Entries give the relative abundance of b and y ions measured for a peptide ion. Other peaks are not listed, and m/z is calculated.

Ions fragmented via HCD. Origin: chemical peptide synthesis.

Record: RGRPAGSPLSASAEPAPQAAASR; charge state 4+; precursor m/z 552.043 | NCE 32
> 175.119 4 <y1>
> 327.186 2 <b10^3+>
> 333.188 4 <y3>
> 350.690 64 <y7^2+>
> 379.876 2 <b12^3+>
> 386.209 2 <y8^2+>
> 404.225 7 <y4>
> 434.735 12 <y9^2+>
> 446.759 11 <b9^2+>
> 475.262 21 <y5>
> 490.275 10 <b10^2+>
> 499.257 1 <y10^2+>
> 525.794 16 <b11^2+>
> 569.310 22 <b12^2+>
> 603.321 11 <y6>
> 604.828 40 <b13^2+>
> 669.350 100 <b14^2+>
> 700.374 61 <y7>
> 717.876 8 <b15^2+>
> 753.395 31 <b16^2+>
> 771.411 8 <y8>
> 868.464 38 <y9>

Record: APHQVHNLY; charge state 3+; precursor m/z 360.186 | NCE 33
> 169.097 25 <b2>
> 182.081 98 <y1>
> 295.165 9 <y2>
> 306.156 16 <b3>
> 335.675 100 <b6^2+>
> 392.696 56 <b7^2+>
> 434.215 21 <b4>
> 455.730 4 <y7^2+>
> 504.257 3 <y8^2+>
> 533.283 30 <b5>
> 546.267 5 <y4>
> 670.342 34 <b6>
> 784.385 5 <b7>
> 910.453 2 <y7>

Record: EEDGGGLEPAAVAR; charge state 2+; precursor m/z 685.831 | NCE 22
> 175.119 3 <y1>
> 246.156 17 <y2>
> 259.092 10 <b2>
> 345.224 9 <y3>
> 374.119 3 <b3>
> 416.262 5 <y4>
> 431.141 2 <b4>
> 442.253 1 <y9^2+>
> 470.764 1 <y10^2+>
> 487.299 2 <y5>
> 488.162 5 <b5>
> 499.275 1 <y11^2+>
> 545.184 4 <b6>
> 556.788 7 <y12^2+>
> 584.352 100 <y6>
> 621.310 1 <y13^2+>
> 658.268 13 <b7>
> 713.394 55 <y7>
> 787.310 18 <b8>
> 826.478 13 <y8>
> 883.500 17 <y9>
> 940.521 10 <y10>
> 955.400 1 <b10>
> 997.543 9 <y11>
> 1026.438 2 <b11>
> 1112.569 15 <y12>
> 1125.506 4 <b12>
> 1196.543 1 <b13>